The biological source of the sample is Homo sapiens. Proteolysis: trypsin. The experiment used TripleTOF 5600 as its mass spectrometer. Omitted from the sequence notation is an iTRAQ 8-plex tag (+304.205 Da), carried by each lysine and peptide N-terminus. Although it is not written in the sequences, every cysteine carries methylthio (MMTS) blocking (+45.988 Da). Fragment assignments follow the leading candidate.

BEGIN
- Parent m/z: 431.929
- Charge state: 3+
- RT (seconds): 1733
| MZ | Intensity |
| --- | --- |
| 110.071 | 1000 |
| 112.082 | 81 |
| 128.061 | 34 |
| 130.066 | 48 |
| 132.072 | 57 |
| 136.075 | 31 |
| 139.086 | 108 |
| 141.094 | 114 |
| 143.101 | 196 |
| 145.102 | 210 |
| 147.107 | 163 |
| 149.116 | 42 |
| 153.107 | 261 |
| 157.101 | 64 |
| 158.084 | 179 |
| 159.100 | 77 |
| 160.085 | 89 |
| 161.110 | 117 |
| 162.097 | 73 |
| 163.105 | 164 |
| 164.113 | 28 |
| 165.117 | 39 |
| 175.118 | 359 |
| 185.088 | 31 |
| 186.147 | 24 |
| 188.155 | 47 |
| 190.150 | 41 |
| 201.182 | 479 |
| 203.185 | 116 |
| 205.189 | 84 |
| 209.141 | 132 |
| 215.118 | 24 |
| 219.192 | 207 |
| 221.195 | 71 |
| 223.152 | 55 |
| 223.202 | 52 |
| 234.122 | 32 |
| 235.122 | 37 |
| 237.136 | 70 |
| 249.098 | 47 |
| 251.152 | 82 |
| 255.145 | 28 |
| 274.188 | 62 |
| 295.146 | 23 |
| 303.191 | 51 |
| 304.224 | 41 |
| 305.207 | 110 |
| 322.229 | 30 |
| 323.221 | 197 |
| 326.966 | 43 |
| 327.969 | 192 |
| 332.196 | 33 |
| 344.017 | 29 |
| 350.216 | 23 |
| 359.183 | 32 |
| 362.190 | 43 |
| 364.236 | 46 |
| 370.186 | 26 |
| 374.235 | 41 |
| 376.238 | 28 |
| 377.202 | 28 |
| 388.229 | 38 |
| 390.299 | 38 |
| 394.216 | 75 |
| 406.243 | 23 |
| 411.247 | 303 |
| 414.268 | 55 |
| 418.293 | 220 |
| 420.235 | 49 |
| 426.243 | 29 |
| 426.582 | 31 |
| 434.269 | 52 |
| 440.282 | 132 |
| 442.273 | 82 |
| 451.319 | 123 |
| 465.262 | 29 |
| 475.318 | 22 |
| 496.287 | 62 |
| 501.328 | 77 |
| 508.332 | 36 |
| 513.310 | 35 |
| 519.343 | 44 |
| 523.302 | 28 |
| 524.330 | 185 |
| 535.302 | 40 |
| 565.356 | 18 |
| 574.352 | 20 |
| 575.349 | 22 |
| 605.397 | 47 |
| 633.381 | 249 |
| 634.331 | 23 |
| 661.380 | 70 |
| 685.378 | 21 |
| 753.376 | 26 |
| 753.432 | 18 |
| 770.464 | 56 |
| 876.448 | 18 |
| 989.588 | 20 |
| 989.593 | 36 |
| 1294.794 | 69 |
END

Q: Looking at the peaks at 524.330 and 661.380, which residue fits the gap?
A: The separation is 137.050, consistent with histidine (H) at residue mass 137.059.

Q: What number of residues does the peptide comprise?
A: 8 amino acid residues.

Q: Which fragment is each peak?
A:
y1 +R 175.118
y2 +V 274.188
y3 +H 411.247
y4 +I 524.330
y5 +H 661.380
b1 +I 418.293
b2 +T 519.343
b3 +N 633.381
b5^2+ +HI 442.273
y3-NH3 394.216
b2-H2O 501.328
b4-NH3 753.432
a1 390.299
a3 605.397
IHV internal 350.216
imm(H) 110.071

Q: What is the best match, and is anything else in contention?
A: ITNHIHVR - 0.99

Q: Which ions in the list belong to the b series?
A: b1, b2, b3 and b5.